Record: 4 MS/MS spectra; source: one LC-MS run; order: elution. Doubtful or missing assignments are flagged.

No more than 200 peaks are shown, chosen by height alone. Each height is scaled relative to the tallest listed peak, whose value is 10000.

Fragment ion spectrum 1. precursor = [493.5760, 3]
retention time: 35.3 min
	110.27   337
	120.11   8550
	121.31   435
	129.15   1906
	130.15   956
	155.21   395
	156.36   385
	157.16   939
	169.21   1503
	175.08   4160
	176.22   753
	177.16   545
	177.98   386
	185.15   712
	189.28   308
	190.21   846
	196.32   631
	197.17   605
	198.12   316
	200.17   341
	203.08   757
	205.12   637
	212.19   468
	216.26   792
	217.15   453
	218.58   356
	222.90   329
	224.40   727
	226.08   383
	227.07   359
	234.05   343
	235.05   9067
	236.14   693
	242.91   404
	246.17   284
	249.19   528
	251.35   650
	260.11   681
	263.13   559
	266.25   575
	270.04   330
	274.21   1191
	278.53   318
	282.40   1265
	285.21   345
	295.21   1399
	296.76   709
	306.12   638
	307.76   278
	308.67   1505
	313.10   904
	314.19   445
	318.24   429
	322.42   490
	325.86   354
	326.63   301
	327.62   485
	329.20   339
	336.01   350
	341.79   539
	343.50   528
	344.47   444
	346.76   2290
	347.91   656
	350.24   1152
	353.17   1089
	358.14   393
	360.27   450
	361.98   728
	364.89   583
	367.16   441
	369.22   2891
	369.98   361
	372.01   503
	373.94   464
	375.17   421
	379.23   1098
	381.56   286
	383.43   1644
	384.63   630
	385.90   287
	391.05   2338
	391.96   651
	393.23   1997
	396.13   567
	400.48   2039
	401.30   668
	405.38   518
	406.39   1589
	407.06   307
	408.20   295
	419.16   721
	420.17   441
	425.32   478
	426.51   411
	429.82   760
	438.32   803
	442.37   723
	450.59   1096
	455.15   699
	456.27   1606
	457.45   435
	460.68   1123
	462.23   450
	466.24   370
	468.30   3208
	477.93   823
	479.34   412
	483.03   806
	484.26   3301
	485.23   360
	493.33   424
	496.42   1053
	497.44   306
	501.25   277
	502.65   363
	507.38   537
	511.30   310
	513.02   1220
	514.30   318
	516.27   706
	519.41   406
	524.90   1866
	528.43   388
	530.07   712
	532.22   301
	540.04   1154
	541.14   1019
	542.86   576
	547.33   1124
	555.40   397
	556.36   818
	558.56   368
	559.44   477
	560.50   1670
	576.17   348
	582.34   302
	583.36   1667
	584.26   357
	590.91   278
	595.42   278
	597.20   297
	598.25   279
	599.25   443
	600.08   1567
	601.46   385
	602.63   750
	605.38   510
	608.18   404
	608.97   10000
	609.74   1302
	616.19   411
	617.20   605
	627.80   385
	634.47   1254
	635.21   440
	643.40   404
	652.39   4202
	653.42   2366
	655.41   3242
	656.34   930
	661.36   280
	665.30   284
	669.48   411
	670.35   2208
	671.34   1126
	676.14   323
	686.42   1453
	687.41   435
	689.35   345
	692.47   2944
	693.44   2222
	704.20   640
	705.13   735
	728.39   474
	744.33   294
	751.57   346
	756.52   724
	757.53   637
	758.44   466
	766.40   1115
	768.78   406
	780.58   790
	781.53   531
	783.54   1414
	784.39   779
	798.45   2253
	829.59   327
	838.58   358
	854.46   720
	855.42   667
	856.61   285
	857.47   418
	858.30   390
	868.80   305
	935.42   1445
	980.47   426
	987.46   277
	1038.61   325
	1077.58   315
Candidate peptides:
1) DFPALHQSVN[Deamidated]GHR | near certain
Share of listed intensity explained: 31%; Cleavages seen: 10 of 12
Peak assignments:
120.11	F immonium
175.08	y(1)
235.05	a(2)
263.13	b(2)
295.21	y(2)-NH3
360.27	b(3)
369.22	y(3)
468.30	y(8)++
484.26	y(4)
485.23	y(4) isotope
524.90	y(9)++
560.50	y(10)++
583.36	y(5)
608.97	y(11)++
670.35	y(6)
671.34	y(6) isotope
798.45	y(7)
935.42	y(8)

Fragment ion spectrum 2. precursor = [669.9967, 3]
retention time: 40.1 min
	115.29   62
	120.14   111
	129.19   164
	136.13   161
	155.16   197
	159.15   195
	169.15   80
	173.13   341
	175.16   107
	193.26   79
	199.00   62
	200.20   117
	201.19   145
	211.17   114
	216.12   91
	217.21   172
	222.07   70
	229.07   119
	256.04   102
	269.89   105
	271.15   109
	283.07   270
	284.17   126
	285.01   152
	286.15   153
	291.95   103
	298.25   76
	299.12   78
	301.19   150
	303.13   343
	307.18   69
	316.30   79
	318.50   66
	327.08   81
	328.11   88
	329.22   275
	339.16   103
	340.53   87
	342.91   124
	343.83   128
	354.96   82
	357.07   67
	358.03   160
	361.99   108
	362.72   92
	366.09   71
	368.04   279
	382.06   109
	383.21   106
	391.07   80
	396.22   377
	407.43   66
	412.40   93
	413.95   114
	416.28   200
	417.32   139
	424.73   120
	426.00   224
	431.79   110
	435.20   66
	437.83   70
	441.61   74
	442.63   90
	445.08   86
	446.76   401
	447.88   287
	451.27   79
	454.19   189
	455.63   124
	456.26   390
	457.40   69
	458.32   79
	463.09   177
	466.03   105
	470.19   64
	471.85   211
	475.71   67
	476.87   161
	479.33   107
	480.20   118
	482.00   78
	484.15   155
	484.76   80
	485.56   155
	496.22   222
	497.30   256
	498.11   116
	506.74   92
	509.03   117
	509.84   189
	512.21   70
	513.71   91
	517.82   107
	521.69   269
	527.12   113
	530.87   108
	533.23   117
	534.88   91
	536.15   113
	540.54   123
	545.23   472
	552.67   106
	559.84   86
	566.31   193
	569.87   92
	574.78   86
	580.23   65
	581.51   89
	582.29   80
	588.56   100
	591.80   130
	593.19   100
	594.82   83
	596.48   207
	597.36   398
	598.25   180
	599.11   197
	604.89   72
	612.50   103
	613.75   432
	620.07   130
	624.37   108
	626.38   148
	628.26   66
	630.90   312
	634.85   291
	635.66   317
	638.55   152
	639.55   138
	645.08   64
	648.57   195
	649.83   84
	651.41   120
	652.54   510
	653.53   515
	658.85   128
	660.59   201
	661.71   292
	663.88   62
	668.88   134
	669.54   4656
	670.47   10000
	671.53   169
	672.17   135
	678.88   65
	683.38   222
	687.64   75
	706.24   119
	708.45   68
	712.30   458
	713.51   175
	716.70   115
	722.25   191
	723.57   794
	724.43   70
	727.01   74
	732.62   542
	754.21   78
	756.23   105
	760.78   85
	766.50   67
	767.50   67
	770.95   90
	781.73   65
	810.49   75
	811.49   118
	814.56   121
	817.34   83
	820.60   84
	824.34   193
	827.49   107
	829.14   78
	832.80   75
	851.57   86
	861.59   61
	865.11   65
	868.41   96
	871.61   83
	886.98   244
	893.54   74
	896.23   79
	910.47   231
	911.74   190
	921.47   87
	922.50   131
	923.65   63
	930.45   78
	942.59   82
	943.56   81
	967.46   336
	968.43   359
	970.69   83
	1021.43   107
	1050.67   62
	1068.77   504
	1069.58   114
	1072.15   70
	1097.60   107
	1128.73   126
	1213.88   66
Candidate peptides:
1) VTDTQPGQLTGPTN[Deamidated]GPNGPR | likely
2) VTDTQPGQLTGPTNGPN[Deamidated]GPR | long shot
Positional isomers that this scan does not fully resolve.
Peak assignments for the leading candidate:
173.13	a(2)
175.16	y(1)
201.19	b(2)
329.22	y(3)
521.69	b(10)++
534.88	y(11)++
545.23	b(5)
597.36	y(6)
598.25	y(6) isotope
663.88	precursor-H2O+++
712.30	y(7)
732.62	y(15)++
827.49	b(8)
910.47	y(9)
922.50	b(9)-H2O
923.65	b(9)-H2O isotope
967.46	y(10)

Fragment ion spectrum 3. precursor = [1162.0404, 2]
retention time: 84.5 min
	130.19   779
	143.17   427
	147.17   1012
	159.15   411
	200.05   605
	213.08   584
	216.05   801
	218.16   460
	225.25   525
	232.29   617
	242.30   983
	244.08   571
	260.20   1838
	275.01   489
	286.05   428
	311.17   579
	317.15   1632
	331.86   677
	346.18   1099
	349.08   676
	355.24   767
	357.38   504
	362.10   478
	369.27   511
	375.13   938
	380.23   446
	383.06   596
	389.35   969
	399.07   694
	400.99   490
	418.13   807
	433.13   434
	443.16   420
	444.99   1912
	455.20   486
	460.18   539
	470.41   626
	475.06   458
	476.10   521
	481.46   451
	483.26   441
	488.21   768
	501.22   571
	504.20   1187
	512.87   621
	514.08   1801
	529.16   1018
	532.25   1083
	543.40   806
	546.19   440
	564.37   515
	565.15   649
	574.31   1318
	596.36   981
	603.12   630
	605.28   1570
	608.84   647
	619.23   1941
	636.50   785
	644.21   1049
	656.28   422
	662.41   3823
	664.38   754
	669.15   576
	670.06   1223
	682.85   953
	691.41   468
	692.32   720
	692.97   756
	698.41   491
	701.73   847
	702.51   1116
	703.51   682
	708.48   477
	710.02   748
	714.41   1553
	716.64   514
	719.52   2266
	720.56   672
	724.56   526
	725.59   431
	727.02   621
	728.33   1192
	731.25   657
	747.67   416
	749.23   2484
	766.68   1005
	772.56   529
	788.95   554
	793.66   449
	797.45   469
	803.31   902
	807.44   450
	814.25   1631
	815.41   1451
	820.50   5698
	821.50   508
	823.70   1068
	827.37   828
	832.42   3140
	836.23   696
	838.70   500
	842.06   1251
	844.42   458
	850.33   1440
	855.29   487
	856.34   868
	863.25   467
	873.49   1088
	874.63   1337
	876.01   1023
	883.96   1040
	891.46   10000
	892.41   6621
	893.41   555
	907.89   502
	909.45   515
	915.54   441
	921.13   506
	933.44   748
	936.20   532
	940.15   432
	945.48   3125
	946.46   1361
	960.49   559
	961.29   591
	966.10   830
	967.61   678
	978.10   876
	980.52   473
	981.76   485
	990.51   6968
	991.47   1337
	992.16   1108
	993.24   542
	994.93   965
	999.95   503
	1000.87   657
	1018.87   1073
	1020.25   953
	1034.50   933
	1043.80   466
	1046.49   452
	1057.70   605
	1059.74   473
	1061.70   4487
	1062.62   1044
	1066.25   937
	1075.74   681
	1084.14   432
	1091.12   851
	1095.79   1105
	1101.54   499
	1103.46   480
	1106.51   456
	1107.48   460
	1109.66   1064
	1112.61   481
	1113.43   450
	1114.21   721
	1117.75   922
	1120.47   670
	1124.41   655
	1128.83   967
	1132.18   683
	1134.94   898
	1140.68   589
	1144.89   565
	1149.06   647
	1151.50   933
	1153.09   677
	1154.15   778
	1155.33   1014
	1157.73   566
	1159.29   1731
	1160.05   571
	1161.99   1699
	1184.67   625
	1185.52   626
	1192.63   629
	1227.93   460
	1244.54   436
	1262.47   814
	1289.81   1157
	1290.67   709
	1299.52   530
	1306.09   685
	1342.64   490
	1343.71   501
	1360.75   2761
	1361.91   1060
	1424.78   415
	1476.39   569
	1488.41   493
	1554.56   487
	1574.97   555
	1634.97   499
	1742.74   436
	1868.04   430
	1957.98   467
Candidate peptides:
1) [Carbamyl]-SGETEDSTIADLAVATNC[Carbamidomethyl]GQIK | very likely
Share of listed intensity explained: 40%; Cleavages seen: 15 of 21
Peak assignments:
130.19	y(1)-NH3
147.17	y(1)
242.30	y(2)-H2O
260.20	y(2)
317.15	b(3)
418.13	b(4)
529.16	b(5)-H2O
605.28	y(5)
644.21	b(6)-H2O
662.41	b(6)
719.52	y(6)
720.56	y(6) isotope
731.25	b(7)-H2O
749.23	b(7)
803.31	y(7)-NH3
820.50	y(7)
821.50	y(7) isotope
832.42	b(8)-H2O
850.33	b(8)
873.49	y(8)-H2O
891.46	y(8)
892.41	y(8) isotope
945.48	b(9)-H2O
946.46	b(9)-H2O isotope
990.51	y(9)
991.47	y(9) isotope
1034.50	b(10)
1061.70	y(10)
1062.62	y(10) isotope
1244.54	b(12)-H2O
1262.47	b(12)
1289.81	y(12)
1290.67	y(12) isotope
1342.64	y(13)-H2O
1343.71	y(13)-NH3
1360.75	y(13)
1361.91	y(13) isotope
1574.97	y(15)

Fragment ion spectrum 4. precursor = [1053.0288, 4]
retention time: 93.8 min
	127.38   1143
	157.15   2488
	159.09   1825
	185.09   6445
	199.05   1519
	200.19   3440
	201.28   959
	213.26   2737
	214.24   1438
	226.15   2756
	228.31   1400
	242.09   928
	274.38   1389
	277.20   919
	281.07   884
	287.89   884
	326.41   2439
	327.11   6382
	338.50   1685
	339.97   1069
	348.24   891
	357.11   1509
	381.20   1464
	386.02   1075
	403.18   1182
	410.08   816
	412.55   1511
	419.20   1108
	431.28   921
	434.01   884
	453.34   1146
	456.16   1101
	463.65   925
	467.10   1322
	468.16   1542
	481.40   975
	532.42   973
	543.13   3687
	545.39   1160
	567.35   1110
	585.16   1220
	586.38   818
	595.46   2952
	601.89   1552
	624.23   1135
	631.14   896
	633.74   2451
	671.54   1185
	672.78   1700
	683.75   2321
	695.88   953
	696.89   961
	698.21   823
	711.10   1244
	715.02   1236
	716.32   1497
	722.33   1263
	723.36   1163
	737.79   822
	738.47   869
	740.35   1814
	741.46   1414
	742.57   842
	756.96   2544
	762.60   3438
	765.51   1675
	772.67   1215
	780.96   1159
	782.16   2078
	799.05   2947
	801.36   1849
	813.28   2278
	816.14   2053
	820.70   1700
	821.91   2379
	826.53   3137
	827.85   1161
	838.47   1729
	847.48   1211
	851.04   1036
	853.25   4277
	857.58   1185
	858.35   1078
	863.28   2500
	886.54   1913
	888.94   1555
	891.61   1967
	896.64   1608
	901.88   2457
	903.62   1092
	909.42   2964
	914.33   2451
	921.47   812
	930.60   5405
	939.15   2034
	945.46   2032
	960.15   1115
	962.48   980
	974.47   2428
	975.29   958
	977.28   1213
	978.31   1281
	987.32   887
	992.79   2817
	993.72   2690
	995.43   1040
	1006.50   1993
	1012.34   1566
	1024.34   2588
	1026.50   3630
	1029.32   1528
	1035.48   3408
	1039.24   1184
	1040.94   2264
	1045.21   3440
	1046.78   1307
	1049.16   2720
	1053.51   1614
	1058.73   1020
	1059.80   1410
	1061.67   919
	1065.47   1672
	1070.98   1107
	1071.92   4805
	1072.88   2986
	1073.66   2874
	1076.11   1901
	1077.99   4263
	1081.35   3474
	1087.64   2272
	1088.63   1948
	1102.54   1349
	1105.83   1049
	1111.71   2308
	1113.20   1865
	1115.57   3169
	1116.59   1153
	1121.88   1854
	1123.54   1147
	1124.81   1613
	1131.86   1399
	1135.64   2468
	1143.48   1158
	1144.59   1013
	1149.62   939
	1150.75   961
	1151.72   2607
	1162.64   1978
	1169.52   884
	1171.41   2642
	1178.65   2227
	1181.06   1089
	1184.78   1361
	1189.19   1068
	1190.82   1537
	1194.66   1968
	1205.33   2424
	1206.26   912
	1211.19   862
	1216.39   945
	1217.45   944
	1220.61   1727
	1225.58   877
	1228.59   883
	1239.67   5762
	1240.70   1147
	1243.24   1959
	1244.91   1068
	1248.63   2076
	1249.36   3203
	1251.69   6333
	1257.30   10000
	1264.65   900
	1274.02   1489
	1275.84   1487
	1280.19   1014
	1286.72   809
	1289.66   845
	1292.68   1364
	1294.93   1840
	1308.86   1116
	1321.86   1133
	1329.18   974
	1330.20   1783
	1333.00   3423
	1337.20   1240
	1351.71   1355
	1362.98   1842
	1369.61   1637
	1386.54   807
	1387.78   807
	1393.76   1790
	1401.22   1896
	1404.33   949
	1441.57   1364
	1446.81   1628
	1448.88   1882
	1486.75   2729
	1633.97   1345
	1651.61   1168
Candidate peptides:
1) LVNLGNATGHPSFVM[Oxidation]SASFTNQTLAQIELWTNPGKYER isolated at M+1 | long shot
Peak assignments:
159.09	W immonium
185.09	a(2)
213.26	b(2)
327.11	b(3)
467.10	y(3)
595.46	y(4)
853.25	y(14)++
1077.99	y(28)+++
1081.35	b(21)++ or y(18)++
1131.86	y(19)++
1205.33	y(20)++
1248.63	y(21)++
1257.30	y(34)+++
1333.00	y(36)+++
1401.22	y(24)++
1633.97	y(13)

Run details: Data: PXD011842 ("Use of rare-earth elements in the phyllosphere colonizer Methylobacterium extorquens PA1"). Organism(s): Methylorubrum extorquens PA1. Recorded for this sample: strain: PA1; material: bacterial cells. The protein sample was treated with trypsin for digestion. Tandem mass spectra were obtained on Orbitrap Fusion by means of HCD fragmentation. Fragment m/z values are accurate only to about 0.5.